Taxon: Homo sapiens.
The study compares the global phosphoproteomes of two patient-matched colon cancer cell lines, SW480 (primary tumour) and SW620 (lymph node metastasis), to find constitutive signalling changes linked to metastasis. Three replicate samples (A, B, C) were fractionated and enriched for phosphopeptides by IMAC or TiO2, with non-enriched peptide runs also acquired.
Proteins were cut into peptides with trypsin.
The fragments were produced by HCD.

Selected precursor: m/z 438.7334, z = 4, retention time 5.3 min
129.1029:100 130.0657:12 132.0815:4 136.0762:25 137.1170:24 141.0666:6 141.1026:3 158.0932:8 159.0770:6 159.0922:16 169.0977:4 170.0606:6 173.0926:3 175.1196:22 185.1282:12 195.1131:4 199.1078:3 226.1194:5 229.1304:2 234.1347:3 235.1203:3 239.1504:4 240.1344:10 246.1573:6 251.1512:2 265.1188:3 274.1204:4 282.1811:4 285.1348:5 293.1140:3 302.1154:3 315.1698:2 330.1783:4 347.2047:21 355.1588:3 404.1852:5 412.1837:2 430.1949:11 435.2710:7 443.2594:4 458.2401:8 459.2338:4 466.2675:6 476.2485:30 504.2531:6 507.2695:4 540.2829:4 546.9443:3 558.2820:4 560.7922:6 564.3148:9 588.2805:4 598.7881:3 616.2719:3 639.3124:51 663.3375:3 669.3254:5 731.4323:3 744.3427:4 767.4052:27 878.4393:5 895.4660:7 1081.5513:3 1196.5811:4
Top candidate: IKGEKDWQKYETAR
Posterior probability: 99%
Formula: C78H122N22O24 | Theoretical neutral mass: 1750.9002 Da | Share of listed intensity explained: 50% | Protein: DNA topoisomerase 1 (TOP1, P11387) | Location: 435-448 | Species: Homo sapiens | Neutral mass: 1750.904 Da | Order taken from the database: G3-K5
What each peak is: {"639.3124": "y5", "476.2485": "y4", "767.4052": "y6", "136.0762": "imm Y", "175.1196": "y1", "347.2047": "y3", "159.0922": "imm W", "430.1949": "int GEKD", "158.0932": "y1-NH3", "458.2401": "y4-H2O", "895.4660": "y7", "246.1573": "y2", "504.2531": "y12+++", "878.4393": "y7-NH3", "1196.5811": "y9", "274.1204": "int DW-CO", "443.2594": "int KGEK", "282.1811": "b3-NH3", "330.1783": "y3-NH3", "302.1154": "int DW", "293.1140": "int YE", "173.0926": "int TA", "265.1188": "int YE-CO", "598.7881": "y9++", "1081.5513": "y8", "141.1026": "b3-H2O++", "546.9443": "y13+++", "315.1698": "int KGE", "229.1304": "y2-NH3"}